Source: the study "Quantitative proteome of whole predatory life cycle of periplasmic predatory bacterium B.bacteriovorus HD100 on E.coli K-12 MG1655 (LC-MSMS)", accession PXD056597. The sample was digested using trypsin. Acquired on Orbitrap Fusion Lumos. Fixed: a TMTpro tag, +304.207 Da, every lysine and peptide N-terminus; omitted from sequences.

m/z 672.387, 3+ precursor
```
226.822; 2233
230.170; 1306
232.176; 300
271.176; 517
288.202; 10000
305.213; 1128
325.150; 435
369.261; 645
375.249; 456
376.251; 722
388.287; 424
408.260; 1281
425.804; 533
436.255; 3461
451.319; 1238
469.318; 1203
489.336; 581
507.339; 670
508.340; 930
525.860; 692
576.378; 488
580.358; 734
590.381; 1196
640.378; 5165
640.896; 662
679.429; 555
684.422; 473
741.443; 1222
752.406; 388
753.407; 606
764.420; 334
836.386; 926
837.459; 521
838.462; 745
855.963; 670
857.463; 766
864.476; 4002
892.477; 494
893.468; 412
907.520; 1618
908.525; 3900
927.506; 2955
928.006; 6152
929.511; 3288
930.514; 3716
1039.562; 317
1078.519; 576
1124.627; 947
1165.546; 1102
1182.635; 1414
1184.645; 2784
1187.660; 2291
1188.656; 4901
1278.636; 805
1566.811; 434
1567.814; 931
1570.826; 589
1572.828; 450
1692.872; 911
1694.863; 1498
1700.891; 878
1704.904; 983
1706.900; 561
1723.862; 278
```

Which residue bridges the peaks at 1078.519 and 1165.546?
The separation is 87.027, consistent with serine (S) at residue mass 87.032.

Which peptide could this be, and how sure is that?
KISIETSNMDIR (99%)

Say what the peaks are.
271.176 -> y2-NH3, 288.202 -> y2, 305.213 -> intact tag, 369.261 -> b1^2, 425.804 -> b2^2, 469.318 -> b3^2, 525.860 -> b4^2, 590.381 -> b5^2, 684.422 -> b7^2, 741.443 -> b8^2, 836.386 -> y7, 855.963 -> b10-NH3^2, 864.476 -> b10^2, 1078.519 -> y9, 1165.546 -> y10, 1278.636 -> y11

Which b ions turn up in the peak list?
b1, b2, b3, b4, b5, b7, b8 and b10.